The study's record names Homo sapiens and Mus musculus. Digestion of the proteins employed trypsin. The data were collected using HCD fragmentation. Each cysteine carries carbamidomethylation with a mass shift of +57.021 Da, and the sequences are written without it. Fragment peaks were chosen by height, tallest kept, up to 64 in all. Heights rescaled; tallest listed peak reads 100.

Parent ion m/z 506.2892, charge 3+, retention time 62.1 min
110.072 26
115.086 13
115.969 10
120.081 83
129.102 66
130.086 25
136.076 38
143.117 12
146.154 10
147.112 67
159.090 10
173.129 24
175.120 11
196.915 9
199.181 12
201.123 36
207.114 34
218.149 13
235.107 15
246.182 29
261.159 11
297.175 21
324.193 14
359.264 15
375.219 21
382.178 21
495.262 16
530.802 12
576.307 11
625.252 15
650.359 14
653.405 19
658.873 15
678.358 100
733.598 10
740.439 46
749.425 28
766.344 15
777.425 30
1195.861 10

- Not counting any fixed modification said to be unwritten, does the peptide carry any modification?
  Modifications to report: none.

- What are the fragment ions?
  147.112: y1
246.182: y2
359.264: y3
653.405: y5
740.439: y6
658.873: y11++
201.123: b2
678.358: b6
777.425: b7
129.102: y1-H2O
130.086: y1-NH3
650.359: y11-NH3++
173.129: a2
207.114: int. SF-CO
235.107: int. SF
261.159: int. FL
382.178: int. SFF
495.262: int. SFFL
120.081: imm F
136.076: imm Y

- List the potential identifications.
  SLRTYGVSFFLVK, 0.99